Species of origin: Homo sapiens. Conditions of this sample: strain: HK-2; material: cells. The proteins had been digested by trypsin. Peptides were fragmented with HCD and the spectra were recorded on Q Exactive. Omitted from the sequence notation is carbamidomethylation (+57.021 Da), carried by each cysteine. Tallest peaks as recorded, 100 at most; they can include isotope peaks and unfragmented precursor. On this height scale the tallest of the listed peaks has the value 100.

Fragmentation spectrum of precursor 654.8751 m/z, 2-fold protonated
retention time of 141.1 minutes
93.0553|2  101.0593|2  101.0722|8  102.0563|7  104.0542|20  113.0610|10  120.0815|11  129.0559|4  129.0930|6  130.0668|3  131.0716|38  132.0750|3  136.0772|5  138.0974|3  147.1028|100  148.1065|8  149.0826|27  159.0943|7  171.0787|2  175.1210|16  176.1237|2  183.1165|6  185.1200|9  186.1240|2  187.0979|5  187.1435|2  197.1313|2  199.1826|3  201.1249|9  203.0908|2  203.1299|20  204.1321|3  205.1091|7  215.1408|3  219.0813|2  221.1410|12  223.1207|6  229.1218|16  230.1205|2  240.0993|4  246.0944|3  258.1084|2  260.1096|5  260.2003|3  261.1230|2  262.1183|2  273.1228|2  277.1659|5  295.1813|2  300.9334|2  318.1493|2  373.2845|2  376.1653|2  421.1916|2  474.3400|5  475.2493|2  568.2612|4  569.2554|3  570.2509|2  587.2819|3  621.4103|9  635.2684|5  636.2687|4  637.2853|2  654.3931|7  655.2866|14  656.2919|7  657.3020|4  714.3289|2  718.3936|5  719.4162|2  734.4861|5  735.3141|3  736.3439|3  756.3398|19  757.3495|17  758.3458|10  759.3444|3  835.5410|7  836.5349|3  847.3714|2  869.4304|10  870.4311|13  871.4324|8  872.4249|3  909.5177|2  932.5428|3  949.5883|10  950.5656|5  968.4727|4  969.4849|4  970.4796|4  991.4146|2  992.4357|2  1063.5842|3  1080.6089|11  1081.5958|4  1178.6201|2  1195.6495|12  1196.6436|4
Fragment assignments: immonium M = 104.0542, b2 = 229.1218, y10 = 1195.6495, immonium F = 120.0815, y9 = 1080.6089, y8 = 949.5883, y5 = 621.4103, a2 = 201.1249, y7 = 835.5410, y4 = 474.3400, y6 = 734.4861, y10 M+1 = 1196.6436, y2 = 260.2003, y9-NH3 = 1063.5842, y8-NH3 = 932.5428, y10-NH3 = 1178.6201, y3 = 373.2845
First choice: IDMNTLFTLLK
Certainty: 99%
Theoretical neutral mass: 1307.7159 Da
Mass error: +15.1 ppm
Cleavages seen: 9 of 10
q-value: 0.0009
Peptide ends: one end was not made by the enzyme